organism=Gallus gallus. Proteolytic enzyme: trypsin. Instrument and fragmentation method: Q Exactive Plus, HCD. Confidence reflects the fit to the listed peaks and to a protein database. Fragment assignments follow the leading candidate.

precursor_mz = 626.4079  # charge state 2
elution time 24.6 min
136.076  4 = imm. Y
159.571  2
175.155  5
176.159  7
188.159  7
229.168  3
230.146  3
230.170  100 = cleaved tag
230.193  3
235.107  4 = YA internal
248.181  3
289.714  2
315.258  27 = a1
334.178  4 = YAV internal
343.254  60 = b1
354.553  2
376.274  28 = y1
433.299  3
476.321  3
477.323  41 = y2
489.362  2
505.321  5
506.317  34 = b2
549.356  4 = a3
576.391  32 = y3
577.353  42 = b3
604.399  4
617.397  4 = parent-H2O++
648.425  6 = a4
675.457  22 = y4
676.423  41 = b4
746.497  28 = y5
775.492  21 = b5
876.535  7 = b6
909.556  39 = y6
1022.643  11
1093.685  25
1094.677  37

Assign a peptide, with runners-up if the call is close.
[+229.1629]-LYAVVTK[+229.1629] (99%)

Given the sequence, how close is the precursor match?
A theoretical m/z of 626.4075 puts the error at +0.7 ppm.

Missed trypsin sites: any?
There are none.

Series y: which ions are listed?
y1, y2, y3, y4, y5 and y6.